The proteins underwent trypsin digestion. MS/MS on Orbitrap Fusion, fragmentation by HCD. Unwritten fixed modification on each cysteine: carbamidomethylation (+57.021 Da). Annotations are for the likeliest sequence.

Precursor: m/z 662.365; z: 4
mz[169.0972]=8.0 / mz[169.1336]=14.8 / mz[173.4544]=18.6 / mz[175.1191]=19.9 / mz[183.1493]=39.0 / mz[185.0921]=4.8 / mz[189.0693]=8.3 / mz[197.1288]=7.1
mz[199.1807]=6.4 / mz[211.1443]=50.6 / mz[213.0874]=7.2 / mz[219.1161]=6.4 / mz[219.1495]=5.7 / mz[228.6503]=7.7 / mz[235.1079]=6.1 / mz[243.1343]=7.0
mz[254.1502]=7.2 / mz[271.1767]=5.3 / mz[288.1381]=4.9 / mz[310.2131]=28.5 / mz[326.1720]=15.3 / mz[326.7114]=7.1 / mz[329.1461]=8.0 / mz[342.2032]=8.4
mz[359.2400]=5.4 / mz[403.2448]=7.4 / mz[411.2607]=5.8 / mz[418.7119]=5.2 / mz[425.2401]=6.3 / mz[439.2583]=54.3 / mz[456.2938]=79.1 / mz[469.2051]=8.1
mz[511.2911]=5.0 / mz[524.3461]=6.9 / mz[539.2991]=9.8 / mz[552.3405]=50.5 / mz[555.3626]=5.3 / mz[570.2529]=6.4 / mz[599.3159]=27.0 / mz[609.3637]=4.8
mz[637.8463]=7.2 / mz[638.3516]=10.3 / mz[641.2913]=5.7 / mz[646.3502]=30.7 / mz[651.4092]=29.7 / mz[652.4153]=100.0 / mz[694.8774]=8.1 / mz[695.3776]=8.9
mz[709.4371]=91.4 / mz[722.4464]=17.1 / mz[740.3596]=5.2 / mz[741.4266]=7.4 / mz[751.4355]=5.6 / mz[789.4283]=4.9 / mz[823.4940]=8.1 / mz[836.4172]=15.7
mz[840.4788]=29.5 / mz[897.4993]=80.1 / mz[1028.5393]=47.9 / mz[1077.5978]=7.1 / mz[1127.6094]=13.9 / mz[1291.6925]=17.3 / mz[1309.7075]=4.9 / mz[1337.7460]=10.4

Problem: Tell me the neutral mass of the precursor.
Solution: 2645.431 Da, the result of (m/z minus 1.00728) times 4.

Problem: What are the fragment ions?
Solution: y1 = 175.1191 | y3 = 359.2400 | y4 = 456.2938 | y4++ = 228.6503 | y5 = 555.3626 | y6 = 652.4153 | y6++ = 326.7114 | y7 = 709.4371 | y8 = 840.4788 | y9 = 897.4993 | y10 = 1028.5393 | y11 = 1127.6094 | y13 = 1337.7460 | b2 = 211.1443 | b3 = 310.2131 | b4 = 439.2583 | b5 = 552.3405 | b6 = 651.4092 | b7 = 722.4464 | b8 = 823.4940 | b14 = 1309.7075 | y2-NH3 = 271.1767 | b12-H2O = 1077.5978 | b14-H2O = 1291.6925 | a2 = 183.1493 | a4 = 411.2607 | a5 = 524.3461 | PA internal = 169.0972 | PV-CO internal = 169.1336 | DP-CO internal = 185.0921 | MG internal = 189.0693 | PV internal = 197.1288 | DP internal = 213.0874 | EI internal = 243.1343 | GPV internal = 254.1502 | VMG internal = 288.1381 | DPL internal = 326.1720 | GGVD internal = 329.1461 | LVE internal = 342.2032 | VDPL internal = 425.2401

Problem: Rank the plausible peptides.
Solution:
1) PLVEIVATGTGGVDPLVMGMGPVPAIR 99%